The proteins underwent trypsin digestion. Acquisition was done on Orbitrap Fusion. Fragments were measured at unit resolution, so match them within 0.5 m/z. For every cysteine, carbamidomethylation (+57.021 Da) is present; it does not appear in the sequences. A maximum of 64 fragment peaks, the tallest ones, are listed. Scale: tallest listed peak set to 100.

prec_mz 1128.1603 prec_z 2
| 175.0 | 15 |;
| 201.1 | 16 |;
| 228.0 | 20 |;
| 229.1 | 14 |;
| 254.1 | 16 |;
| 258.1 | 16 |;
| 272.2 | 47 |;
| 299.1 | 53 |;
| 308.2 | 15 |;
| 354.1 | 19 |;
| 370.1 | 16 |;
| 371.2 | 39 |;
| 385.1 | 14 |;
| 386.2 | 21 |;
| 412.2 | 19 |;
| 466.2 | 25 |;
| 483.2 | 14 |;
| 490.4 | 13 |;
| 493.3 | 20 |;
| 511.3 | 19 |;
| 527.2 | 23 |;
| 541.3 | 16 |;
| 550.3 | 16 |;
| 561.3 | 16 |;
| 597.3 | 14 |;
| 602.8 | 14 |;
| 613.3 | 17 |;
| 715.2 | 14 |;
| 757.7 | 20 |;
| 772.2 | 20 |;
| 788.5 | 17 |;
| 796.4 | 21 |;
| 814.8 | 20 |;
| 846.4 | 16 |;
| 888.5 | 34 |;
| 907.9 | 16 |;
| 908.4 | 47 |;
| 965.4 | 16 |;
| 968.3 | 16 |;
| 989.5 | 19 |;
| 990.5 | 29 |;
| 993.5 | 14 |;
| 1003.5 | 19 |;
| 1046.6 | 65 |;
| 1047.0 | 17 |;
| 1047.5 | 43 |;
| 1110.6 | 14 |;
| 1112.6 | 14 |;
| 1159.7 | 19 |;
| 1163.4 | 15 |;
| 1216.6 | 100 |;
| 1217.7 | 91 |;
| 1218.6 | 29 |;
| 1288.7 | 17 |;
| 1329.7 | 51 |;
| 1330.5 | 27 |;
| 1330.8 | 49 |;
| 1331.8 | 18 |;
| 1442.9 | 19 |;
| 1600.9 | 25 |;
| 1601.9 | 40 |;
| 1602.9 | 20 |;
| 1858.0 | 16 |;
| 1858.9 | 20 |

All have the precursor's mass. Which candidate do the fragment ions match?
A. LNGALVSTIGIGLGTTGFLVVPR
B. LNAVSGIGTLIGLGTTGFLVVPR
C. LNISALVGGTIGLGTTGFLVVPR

B, sequence LNAVSGIGTLIGLGTTGFLVVPR. b and y ion matches: 11 for A, 15 for B and 10 for C.

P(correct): 99%
Fragment annotation:
y(1)	175.0
b(2)	228.0
y(2)-H2O	254.1
y(2)	272.2
b(3)	299.1
y(3)-NH3	354.1
a(4)	370.1
y(3)	371.2
b(9)-NH3	796.4
y(8)	888.5
b(10)-H2O	908.4
y(9)	989.5
y(10)	1046.6
y(11)	1159.7
y(12)	1216.6
y(12) M+1	1217.7
y(13)	1329.7
y(13) M+1	1330.5
y(14)	1442.9
y(16)	1600.9
y(19)	1858.0
y(19) M+1	1858.9